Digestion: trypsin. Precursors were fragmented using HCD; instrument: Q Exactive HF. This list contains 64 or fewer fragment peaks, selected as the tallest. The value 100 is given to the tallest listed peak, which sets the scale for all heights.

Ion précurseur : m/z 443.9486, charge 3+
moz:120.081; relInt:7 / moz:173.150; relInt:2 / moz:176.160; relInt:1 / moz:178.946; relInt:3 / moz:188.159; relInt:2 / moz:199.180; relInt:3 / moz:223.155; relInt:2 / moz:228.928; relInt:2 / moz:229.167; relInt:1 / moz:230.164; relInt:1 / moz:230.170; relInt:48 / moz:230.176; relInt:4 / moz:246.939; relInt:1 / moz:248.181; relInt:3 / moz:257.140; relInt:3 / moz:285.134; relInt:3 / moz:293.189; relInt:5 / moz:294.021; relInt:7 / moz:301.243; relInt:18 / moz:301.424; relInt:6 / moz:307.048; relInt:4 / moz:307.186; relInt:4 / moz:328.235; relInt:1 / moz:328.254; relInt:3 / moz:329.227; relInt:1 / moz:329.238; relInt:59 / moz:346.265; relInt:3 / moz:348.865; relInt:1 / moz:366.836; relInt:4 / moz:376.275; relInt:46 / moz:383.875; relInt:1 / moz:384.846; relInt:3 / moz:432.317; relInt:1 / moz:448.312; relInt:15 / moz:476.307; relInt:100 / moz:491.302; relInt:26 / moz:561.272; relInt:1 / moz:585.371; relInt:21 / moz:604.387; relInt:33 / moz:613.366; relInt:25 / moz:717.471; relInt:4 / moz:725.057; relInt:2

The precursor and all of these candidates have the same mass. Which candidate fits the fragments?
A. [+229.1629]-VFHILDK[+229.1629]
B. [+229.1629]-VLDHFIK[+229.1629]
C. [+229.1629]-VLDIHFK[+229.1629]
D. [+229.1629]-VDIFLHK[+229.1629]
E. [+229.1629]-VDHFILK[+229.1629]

Answer A: [+229.1629]-VFHILDK[+229.1629]. Matched b and y ions: 8 for A, 2 for B, 2 for C, 2 for D and 2 for E.

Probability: 99%
Labelled peaks:
376.28	y1
491.30	y2
604.39	y3
717.47	y4
329.24	b1
476.31	b2
613.37	b3
307.19	b3^2+
301.24	a1
448.31	a2
585.37	a3
257.14	internal FH-CO
285.13	internal FH
120.08	Imm-F
230.17	cleaved tag